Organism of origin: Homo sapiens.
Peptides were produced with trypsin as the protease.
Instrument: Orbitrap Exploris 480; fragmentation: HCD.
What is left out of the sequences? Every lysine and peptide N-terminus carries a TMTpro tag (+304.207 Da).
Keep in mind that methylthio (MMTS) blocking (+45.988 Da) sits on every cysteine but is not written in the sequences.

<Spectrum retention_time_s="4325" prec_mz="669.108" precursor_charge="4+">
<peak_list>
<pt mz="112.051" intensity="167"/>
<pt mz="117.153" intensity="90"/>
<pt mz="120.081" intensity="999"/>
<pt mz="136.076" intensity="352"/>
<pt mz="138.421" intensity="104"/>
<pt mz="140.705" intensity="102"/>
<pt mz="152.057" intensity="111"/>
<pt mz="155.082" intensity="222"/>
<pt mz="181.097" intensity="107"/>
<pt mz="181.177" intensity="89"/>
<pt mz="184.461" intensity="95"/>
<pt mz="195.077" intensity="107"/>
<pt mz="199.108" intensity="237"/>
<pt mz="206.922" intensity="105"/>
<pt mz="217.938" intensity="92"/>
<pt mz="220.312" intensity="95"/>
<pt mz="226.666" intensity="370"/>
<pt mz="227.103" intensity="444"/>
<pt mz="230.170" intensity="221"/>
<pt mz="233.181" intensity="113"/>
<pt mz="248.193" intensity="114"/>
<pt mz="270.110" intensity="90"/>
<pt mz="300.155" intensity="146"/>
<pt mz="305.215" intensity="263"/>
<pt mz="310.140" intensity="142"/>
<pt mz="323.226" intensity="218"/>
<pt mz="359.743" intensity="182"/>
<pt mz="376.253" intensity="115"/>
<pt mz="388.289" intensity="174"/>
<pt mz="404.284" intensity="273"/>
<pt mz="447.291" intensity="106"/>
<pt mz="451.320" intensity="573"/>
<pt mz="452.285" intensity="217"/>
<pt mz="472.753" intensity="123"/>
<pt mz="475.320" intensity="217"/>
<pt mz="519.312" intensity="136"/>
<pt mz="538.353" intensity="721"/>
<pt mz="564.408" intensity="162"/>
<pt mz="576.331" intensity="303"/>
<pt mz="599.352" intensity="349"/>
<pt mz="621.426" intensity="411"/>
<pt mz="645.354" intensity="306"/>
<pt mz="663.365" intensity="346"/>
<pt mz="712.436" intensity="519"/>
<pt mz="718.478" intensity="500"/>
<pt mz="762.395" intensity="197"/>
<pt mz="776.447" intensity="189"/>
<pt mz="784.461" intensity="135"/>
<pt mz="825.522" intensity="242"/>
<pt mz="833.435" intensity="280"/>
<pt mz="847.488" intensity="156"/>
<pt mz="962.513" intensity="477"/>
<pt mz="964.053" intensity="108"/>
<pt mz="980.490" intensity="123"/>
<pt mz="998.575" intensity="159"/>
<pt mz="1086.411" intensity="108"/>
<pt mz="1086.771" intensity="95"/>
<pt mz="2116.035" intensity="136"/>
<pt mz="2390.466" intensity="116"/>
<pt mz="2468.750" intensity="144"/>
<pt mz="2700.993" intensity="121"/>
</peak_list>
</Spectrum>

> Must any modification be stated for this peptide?
No, none to report.

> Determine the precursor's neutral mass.
Applying (m/z − 1.00728) × 4 yields 2672.403 Da.

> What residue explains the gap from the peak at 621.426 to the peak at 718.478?
The separation is 97.052, consistent with proline (P) at residue mass 97.053.

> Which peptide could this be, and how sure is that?
AAESLADPTEYENLFPGLK
ID confidence: almost certain, 99%
Competing matches: none found

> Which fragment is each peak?
120.081 = immonium F; 136.076 = immonium Y; 300.155 = int. LAD; 305.215 = tag ion; 359.743 = y4²⁺; 376.253 = b1; 447.291 = b2; 451.320 = y1; 564.408 = y2; 576.331 = b3; 621.426 = y3; 645.354 = b4-H2O; 663.365 = b4; 718.478 = y4; 776.447 = b5; 847.488 = b6; 962.513 = b7